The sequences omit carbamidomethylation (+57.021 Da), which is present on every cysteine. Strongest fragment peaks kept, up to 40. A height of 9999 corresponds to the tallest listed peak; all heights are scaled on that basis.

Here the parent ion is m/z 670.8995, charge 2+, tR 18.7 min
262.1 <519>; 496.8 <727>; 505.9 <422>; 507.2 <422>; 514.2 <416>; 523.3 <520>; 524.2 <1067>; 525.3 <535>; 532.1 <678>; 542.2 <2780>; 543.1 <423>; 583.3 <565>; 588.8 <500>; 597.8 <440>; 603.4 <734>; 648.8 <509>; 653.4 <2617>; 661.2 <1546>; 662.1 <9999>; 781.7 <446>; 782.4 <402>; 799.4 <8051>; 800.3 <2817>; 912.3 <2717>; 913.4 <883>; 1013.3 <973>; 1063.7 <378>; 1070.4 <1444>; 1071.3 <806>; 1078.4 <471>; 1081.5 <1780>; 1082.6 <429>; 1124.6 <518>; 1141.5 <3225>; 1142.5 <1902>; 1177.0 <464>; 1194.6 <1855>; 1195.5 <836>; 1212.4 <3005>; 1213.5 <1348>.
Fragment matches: 603.4 [y6] | 799.4 [y8 +PV] | 912.3 [y9 +L] | 1013.3 [y10 +T] | 507.2 [y10^2] | 1070.4 [y11 +G] | 1141.5 [y12 +A] | 1212.4 [y13 +A] | 542.2 [b6] | 1081.5 [b12] | 1194.6 [b13 +L] | 782.4 [y8-NH3] | 1124.6 [y12-NH3] | 524.2 [b6-H2O] | 514.2 [a6] | 662.1 [prec-H2O^2] | 543.1 [b6+i] | 800.3 [y8+i] | 913.4 [y9+i] | 1071.3 [y11+i] | 1082.6 [b12+i] | 1142.5 [y12+i] | 1195.5 [b13+i] | 1213.5 [y13+i]
Proposed sequence: KAAGTLPVNGTALK
Assignment confidence: confident, 99%
PTMs: none | Monoisotopic mass: 1339.7823 Da | Error: +1.6 ppm | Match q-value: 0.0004 | Protein: Phosphoglucomutase (C8U37_106131, A0A2T5IMG8) | Organism: Trichococcus patagoniensis | Precursor neutral mass: 1339.784 Da | Residues the ladder does not order: P7-V8, N9-A12

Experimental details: Material from Trichococcus patagoniensis was analysed. The sample: strain: DSM 18806T; material: cells; treatment: growth at 0 °C; extract: French press lysate, in-gel tryptic digest; fraction: gel slice b. Enzymatic digestion was performed using trypsin. The instrument in this experiment was LTQ Orbitrap; ions were fragmented by CID. Fragment tolerance: 0.5 m/z.